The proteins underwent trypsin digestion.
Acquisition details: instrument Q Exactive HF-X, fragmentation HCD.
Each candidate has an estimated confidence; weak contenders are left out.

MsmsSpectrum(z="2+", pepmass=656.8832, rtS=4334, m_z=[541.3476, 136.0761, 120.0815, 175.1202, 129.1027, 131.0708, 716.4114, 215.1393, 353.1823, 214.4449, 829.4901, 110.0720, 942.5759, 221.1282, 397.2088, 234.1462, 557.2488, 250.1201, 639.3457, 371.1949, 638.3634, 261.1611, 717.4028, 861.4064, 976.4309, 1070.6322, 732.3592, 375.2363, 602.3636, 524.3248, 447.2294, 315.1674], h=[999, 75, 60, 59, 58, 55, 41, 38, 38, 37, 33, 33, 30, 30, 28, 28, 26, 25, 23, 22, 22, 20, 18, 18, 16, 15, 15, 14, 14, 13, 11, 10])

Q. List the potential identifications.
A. EIQLLNNISLR 0.99

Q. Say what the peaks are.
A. y1 = 175.1202 | y3 = 375.2363 | y5 = 602.3636 | y6 = 716.4114 | y7 = 829.4901 | y8 = 942.5759 | y9 = 1070.6322 | b3 = 371.1949 | b3-H2O = 353.1823 | a2 = 215.1393

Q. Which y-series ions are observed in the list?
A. y1, y3, y5, y6, y7, y8 and y9.

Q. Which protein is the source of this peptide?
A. Uncharacterized protein (PF3D7_0508900, Q8I414), residues 62 to 72.